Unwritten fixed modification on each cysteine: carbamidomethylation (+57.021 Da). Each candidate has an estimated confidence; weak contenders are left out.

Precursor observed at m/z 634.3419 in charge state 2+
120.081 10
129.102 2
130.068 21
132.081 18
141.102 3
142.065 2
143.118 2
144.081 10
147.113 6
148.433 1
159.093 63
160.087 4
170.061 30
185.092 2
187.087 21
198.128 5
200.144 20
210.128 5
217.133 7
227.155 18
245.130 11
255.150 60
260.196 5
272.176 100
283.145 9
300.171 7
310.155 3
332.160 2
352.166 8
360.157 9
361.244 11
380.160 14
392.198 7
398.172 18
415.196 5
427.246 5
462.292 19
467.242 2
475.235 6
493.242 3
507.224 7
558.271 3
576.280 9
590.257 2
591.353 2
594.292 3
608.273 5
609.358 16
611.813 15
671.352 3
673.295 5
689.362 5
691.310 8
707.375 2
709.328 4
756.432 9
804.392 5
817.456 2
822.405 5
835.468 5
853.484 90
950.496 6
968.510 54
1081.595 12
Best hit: WIDPFFTTLK
ID confidence: 0.99
Monoisotopic mass: 1266.6649 Da
Mass error: +3.5 ppm
Share of listed intensity explained: 57%
Bonds covered: 9 of 9
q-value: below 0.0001
Organism: Brucella abortus
Precursor neutral mass: 1266.669 Da
Order taken from the database: none
Peak labels:
147.113: y(1)
260.196: y(2)
361.244: y(3)
462.292: y(4)
609.358: y(5)
756.432: y(6)
853.484: y(7)
427.246: y(7)++
968.510: y(8)
1081.595: y(9)
300.171: b(2)
415.196: b(3)
129.102: y(1)-H2O
591.353: y(5)-H2O
835.468: y(7)-H2O
950.496: y(8)-H2O
272.176: a(2)
217.133: PF-CO internal
245.130: PF internal
360.157: DPF internal
392.198: PFF internal
493.242: PFFT internal
507.224: DPFF internal
594.292: PFFTT internal
707.375: PFFTTL internal
120.081: immonium F
159.093: immonium W

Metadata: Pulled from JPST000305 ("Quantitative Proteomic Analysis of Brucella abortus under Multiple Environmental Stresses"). The sample was taken from Brucella abortus. Experimental condition: strain: 104-M; material: cells. The enzyme used for digestion was trypsin. Acquired on Q Exactive.